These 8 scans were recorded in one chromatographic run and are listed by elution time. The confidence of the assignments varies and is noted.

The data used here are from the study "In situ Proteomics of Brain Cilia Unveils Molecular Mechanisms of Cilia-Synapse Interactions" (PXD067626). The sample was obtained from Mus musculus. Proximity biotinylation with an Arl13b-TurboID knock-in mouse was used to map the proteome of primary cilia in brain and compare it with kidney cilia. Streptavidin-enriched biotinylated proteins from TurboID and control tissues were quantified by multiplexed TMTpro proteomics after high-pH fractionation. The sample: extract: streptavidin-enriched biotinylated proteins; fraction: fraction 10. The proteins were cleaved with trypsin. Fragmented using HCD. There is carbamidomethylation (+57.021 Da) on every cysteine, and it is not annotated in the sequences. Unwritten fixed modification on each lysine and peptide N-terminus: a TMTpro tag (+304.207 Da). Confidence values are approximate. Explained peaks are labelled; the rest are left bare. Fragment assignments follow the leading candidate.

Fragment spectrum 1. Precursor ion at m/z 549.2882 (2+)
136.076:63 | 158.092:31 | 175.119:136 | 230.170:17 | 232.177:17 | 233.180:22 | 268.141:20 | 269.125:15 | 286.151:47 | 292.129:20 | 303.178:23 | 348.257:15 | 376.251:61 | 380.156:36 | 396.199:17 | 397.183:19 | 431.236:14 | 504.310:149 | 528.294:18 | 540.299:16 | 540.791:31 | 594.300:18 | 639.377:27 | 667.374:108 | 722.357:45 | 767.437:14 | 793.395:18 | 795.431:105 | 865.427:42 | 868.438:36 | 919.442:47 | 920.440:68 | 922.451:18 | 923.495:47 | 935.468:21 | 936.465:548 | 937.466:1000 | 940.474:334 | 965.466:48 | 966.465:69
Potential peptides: unassigned

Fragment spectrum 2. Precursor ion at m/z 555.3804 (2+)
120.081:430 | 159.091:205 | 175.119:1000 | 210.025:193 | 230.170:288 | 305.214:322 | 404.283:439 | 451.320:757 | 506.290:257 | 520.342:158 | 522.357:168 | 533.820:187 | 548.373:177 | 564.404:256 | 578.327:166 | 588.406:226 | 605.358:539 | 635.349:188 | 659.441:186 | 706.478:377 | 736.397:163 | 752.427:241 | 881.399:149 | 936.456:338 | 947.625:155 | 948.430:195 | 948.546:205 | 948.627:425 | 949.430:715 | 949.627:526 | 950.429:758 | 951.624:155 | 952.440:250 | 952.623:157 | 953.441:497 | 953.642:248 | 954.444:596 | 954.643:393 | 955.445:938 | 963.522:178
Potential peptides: unidentified

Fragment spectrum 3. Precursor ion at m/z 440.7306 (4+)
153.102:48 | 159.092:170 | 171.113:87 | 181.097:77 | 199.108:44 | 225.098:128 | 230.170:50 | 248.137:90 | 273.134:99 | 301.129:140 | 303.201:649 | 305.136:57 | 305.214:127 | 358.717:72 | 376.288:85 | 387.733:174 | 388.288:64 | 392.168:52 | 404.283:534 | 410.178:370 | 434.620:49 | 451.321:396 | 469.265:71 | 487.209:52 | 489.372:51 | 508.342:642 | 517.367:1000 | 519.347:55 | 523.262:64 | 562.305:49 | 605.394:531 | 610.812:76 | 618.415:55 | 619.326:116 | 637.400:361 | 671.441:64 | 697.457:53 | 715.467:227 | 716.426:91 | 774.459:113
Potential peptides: no confident match

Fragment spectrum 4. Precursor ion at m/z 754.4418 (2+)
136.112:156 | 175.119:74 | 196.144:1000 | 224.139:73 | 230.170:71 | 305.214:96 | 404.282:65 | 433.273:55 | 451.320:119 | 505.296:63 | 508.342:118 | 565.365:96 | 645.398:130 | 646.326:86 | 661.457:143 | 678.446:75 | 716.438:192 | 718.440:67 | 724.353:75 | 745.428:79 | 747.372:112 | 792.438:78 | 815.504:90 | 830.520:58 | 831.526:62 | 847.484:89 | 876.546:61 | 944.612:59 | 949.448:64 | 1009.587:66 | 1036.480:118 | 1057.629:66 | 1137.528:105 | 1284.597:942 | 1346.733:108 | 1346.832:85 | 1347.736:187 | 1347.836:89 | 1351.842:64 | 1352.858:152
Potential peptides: no reliable match

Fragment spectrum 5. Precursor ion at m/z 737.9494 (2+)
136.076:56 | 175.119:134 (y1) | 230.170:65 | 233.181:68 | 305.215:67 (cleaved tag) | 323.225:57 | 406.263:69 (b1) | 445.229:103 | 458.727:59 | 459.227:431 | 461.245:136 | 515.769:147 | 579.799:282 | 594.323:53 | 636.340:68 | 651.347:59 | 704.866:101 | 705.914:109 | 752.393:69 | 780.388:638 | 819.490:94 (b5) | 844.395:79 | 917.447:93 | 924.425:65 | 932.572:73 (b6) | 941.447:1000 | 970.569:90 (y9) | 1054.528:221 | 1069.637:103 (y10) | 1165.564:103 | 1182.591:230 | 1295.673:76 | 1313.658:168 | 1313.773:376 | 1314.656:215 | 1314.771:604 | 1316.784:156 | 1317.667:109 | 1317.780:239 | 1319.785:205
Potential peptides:
1. TVSNLILTGPR: 0.85

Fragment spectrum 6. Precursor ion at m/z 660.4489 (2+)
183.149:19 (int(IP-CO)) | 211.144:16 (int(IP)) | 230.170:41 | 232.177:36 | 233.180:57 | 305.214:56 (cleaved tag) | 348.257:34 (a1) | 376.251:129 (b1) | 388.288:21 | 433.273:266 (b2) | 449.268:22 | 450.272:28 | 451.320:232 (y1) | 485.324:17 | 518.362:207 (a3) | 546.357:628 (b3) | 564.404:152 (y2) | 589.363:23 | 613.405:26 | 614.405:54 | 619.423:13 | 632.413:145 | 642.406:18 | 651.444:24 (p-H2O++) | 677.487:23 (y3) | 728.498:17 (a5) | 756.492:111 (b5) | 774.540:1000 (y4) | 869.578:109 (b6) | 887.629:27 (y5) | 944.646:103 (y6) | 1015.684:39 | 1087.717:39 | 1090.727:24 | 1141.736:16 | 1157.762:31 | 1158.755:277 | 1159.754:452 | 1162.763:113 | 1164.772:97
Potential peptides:
1. AGIPIIK: 0.90

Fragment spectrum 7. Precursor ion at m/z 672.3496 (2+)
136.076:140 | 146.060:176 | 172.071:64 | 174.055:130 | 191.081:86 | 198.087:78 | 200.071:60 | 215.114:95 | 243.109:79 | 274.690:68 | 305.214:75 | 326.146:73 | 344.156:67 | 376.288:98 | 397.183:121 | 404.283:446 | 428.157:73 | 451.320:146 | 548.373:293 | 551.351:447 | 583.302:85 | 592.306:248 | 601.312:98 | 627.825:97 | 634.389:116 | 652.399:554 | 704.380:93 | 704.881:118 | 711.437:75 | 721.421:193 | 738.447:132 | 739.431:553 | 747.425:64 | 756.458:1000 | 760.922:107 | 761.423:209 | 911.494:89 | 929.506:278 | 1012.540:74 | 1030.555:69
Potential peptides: none found

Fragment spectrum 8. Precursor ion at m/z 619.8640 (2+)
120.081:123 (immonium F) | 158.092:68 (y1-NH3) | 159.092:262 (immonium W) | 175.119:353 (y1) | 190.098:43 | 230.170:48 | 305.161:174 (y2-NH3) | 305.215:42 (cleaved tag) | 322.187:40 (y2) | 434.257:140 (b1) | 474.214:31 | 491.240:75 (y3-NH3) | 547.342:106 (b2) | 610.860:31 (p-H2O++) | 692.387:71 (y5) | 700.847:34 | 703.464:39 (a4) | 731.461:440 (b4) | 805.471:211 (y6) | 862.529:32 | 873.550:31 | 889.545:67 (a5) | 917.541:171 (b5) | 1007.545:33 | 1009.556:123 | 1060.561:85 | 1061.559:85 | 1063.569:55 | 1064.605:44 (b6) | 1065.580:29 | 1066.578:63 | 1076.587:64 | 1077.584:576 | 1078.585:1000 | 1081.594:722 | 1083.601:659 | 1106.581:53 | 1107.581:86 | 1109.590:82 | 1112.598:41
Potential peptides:
1. EIALWFR: 0.70